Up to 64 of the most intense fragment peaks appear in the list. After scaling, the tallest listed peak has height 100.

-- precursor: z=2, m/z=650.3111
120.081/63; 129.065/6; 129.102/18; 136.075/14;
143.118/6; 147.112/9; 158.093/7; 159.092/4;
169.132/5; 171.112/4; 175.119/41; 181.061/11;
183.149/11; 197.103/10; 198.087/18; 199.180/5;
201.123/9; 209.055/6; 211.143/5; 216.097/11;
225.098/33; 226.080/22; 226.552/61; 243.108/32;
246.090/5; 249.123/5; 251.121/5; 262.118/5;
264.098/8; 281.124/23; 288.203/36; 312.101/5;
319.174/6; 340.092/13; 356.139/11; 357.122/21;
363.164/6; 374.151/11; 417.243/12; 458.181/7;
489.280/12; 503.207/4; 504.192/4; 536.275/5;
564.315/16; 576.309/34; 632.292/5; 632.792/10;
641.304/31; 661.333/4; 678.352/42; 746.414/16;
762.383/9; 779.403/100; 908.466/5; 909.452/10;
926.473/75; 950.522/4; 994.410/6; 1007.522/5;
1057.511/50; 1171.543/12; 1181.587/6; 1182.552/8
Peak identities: 120.08 (imm(F)), 158.09 (y1-NH3), 175.12 (y1), 198.09 (int. TN-H2O), 216.10 (int. TN), 225.10 (b2-H2O), 226.08 (b2-NH3), 243.11 (b2), 246.09 (int. NM), 249.12 (int. FT), 262.12 (int. NF), 288.20 (y2), 356.14 (b3-H2O), 357.12 (b3-NH3), 363.16 (int. FTN), 374.15 (b3), 417.24 (y3), 503.21 (b4-H2O), 504.19 (b4-NH3), 564.32 (y4), 641.30 (parent-H2O^2), 661.33 (y5-NH3), 678.35 (y5), 762.38 (y6-NH3), 779.40 (y6), 908.47 (y7-H2O), 909.45 (y7-NH3), 926.47 (y7), 994.41 (b8-H2O), 1057.51 (y8), 1171.54 (y9)
Leading candidate: QNMFTNFEIR
Confidence in the match: 99%
Other contenders: n/a
Modifications: none; Formula: C57H86N16O17S; Cleavages seen: 9 of 9; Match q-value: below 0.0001; Protein match: Oligoendopeptidase F (Ferpe_1520, H9UDJ5); Protein positions: 437-446; Species: Fervidobacterium pennivorans; Observed mass: 1298.608 Da

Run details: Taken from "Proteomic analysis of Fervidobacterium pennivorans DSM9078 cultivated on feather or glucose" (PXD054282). Taxon: Fervidobacterium pennivorans DSM 9078. The digestion used trypsin. Spectra from Orbitrap Exploris 480.